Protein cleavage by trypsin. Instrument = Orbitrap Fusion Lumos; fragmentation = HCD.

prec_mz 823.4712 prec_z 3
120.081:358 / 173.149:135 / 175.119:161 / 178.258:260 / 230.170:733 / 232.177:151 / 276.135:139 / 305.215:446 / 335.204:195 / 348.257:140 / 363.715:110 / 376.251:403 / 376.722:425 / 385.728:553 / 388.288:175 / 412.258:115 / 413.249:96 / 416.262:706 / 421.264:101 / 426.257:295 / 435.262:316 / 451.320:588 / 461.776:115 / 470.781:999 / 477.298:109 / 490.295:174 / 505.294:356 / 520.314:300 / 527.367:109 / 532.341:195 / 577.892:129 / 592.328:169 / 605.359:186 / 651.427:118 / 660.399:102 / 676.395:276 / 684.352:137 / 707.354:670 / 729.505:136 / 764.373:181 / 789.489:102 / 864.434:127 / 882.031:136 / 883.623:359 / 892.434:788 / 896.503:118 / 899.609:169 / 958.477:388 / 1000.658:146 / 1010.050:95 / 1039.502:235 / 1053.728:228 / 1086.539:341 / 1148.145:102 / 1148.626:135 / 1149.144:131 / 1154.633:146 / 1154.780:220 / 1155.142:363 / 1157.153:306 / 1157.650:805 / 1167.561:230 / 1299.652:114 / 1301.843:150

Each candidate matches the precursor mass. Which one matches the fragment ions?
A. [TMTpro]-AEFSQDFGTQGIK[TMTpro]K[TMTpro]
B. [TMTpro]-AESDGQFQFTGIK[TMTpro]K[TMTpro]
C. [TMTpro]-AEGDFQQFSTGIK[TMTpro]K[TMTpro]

Option: B; peptide: [TMTpro]-AESDGQFQFTGIK[TMTpro]K[TMTpro]. Matched b and y ions: 6 for A, 16 for B and 8 for C.

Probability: 99%
Ion assignments: {"451.320": "y1", "883.623": "y2", "1053.728": "y4", "527.367": "y4^2", "1154.780": "y5", "577.892": "y5^2", "1301.843": "y6", "651.427": "y6^2", "376.251": "b1", "505.294": "b2", "592.328": "b3", "707.354": "b4", "764.373": "b5", "892.434": "b6", "1039.502": "b7", "1167.561": "b8", "348.257": "a1", "477.298": "a2", "864.434": "a6", "120.081": "F immonium", "305.215": "whole tag"}